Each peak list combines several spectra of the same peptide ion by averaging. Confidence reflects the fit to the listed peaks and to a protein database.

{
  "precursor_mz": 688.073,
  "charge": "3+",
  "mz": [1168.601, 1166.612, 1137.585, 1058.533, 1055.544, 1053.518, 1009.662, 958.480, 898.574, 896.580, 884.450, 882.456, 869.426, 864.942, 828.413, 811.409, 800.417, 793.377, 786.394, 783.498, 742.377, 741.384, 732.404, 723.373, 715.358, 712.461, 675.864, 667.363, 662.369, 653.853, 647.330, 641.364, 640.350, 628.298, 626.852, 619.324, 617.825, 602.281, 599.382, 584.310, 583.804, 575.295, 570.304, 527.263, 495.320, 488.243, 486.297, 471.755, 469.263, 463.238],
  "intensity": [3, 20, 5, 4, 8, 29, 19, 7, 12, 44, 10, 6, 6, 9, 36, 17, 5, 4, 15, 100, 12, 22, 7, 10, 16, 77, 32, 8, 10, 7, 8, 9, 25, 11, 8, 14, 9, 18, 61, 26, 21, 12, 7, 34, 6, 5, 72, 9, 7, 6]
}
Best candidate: LFHETLSPQLLALLPTLR, 0.99
Formula: C97H160N24O25 | Monoisotopic mass: 2061.1986 Da | Matched intensity: 70% | Cleavages seen: 10 of 17 | Order taken from the database: L1-T5, P15-R18
Explained peaks:
mz,ion
486.297,y4
599.382,y5 +L
712.461,y6 +L
783.498,y7 +A
896.580,y8 +L
1009.662,y9 +L
628.298,b5
741.384,b6 +L
828.413,b7 +S
463.238,b8^2 +P
1053.518,b9 +Q
1166.612,b10 +L
583.804,b10^2
640.350,b11^2 +L
675.864,b12^2 +A
732.404,b13^2 +L
469.263,y4-NH3
723.373,b6-H2O
575.295,b10-NH3^2
800.417,a7
584.310,b10^2 M+1
742.377,b6 M+1

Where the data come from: Sample: Zea mays. Fragmentation used: CID.